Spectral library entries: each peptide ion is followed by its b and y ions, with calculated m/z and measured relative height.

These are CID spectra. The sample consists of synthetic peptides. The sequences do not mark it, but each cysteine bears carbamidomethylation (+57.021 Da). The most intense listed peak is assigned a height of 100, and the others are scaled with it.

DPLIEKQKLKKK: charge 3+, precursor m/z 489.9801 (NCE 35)
(213.087, 9) b2
(326.171, 36) b3
(439.255, 27) b4
(450.821, 45) y7(2+)
(515.343, 64) y8(2+)
(516.387, 18) y4
(568.298, 18) b5
(571.885, 100) y9(2+)
(597.366, 27) b10(2+)
(628.427, 82) y10(2+)
(661.414, 64) b11(2+)

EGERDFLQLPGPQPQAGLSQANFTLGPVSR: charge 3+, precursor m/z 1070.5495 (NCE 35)
(458.272, 5) y4
(515.294, 16) y5
(587.242, 2) b5
(628.378, 9) y6
(638.836, 1) y12(2+)
(723.889, 2) y14(2+)
(729.425, 12) y7
(734.310, 5) b6
(759.407, 1) y15(2+)
(782.891, 2) b14(2+)
(846.921, 6) b15(2+)
(847.394, 14) b7
(871.963, 42) y17(2+)
(876.494, 6) y8
(882.439, 8) b16(2+)
(910.950, 5) b17(2+)
(967.492, 14) b18(2+)
(975.453, 26) b8
(984.518, 19) y19(2+)
(990.537, 14) y9
(1011.008, 4) b19(2+)
(1013.029, 6) y20(2+)
(1061.574, 100) y10
(1088.537, 79) b9
(1110.556, 4) b21(2+)
(1118.098, 46) y22(2+)
(1167.577, 3) b22(2+)
(1185.590, 3) b10
(1189.632, 5) y11
(1241.111, 10) b23(2+)
(1242.611, 10) b11
(1276.664, 14) y12
(1291.635, 5) b24(2+)
(1312.203, 4) y25(2+)
(1339.664, 8) b12
(1348.177, 15) b25(2+)
(1369.717, 1) y26(2+)
(1376.688, 6) b26(2+)
(1389.749, 3) y13
(1425.214, 2) b27(2+)
(1446.770, 7) y14
(1447.767, 9) y27(2+)
(1467.723, 16) b13
(1474.749, 6) b28(2+)
(1517.807, 3) y15
(1518.265, 7) b29(2+)
(1645.866, 1) y16
(1692.834, 1) b15
(1742.918, 6) y17

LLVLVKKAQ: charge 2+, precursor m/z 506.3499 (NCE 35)
(147.076, 29) y1
(218.114, 62) y2
(227.175, 29) b2
(287.190, 3) y5(2+)
(326.244, 21) b3
(343.732, 11) y6(2+)
(346.208, 11) y3
(393.266, 57) y7(2+)
(397.797, 7) b7(2+)
(433.315, 100) b8(2+)
(439.328, 13) b4
(449.808, 21) y8(2+)
(474.303, 29) y4
(538.396, 5) b5
(573.372, 36) y5
(666.491, 79) b6
(686.456, 45) y6
(785.524, 27) y7
(794.586, 5) b7
(865.623, 16) b8
(898.608, 1) y8

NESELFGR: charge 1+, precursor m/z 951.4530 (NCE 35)
(379.209, 4) y3
(460.167, 5) b4
(492.293, 40) y4
(573.251, 7) b5
(621.336, 3) y5
(708.367, 100) y6
(720.320, 4) b6
(777.341, 2) b7
(837.410, 5) y7

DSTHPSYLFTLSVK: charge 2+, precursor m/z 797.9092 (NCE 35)
(333.213, 2) y3
(441.173, 16) b4
(547.345, 2) y5
(577.826, 2) y10(2+)
(646.356, 10) y11(2+)
(694.413, 4) y6
(696.880, 5) y12(2+)
(740.396, 15) y13(2+)
(807.497, 3) y7
(901.405, 3) b8
(970.561, 3) y8
(1048.473, 3) b9
(1057.593, 7) y9
(1149.521, 2) b10
(1154.646, 100) y10
(1262.605, 3) b11
(1291.704, 2) y11
(1349.637, 2) b12

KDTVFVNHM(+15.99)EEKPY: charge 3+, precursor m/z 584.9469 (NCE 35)
(244.129, 8) b2
(279.134, 60) y2
(406.678, 4) y6(2+)
(407.229, 11) y3
(444.245, 6) b4
(471.246, 13) b8(2+)
(475.208, 21) y7(2+)
(532.229, 8) y8(2+)
(536.271, 19) y4
(544.763, 19) b9(2+)
(591.314, 4) b5
(609.285, 8) b10(2+)
(655.298, 23) y10(2+)
(665.314, 28) y5
(673.806, 17) b11(2+)
(690.382, 9) b6
(704.832, 15) y11(2+)
(737.853, 62) b12(2+)
(755.356, 57) y12(2+)
(786.380, 9) b13(2+)
(804.425, 36) b7
(812.349, 100) y6
(941.484, 4) b8
(949.408, 4) y7
(1063.451, 4) y8
(1346.604, 8) b11

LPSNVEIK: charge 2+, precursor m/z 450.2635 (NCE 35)
(147.113, 2) y1
(211.144, 7) b2
(260.197, 16) y2
(389.239, 1) y3
(393.721, 100) y7(2+)
(488.308, 1) y4
(602.351, 2) y5
(640.330, 13) b6
(689.383, 21) y6
(753.414, 2) b7
(786.436, 14) y7

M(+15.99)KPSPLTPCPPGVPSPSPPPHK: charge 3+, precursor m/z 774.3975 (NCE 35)
(276.138, 4) b2
(279.141, 2) b5(2+)
(288.169, 2) y5(2+)
(331.685, 1) y6(2+)
(373.190, 2) b3
(380.211, 8) y7(2+)
(381.224, 1) y3
(386.207, 2) b7(2+)
(423.727, 1) y8(2+)
(434.733, 2) b8(2+)
(460.222, 2) b4
(472.253, 22) y9(2+)
(478.277, 7) y4
(514.749, 5) b9(2+)
(521.788, 5) y10(2+)
(550.298, 3) y11(2+)
(557.275, 3) b5
(563.275, 4) b10(2+)
(575.330, 12) y5
(598.825, 5) y12(2+)
(611.802, 4) b11(2+)
(640.312, 15) b12(2+)
(647.351, 99) y13(2+)
(662.362, 4) y6
(670.359, 13) b6
(689.846, 77) b13(2+)
(727.366, 17) y14(2+)
(738.373, 19) b14(2+)
(759.415, 35) y7
(826.417, 12) y16(2+)
(830.415, 2) b16(2+)
(846.447, 5) y8
(868.460, 3) b8
(873.931, 6) b17(2+)
(882.959, 4) y17(2+)
(922.458, 4) b18(2+)
(931.485, 14) y18(2+)
(943.500, 100) y9
(970.984, 2) b19(2+)
(975.001, 2) y19(2+)
(1019.510, 6) b20(2+)
(1023.527, 62) y20(2+)
(1028.490, 33) b9
(1042.568, 5) y10
(1087.575, 7) y21(2+)
(1099.589, 5) y11
(1125.543, 6) b10
(1196.642, 7) y12
(1279.617, 2) b12
(1293.695, 9) y13
(1378.686, 21) b13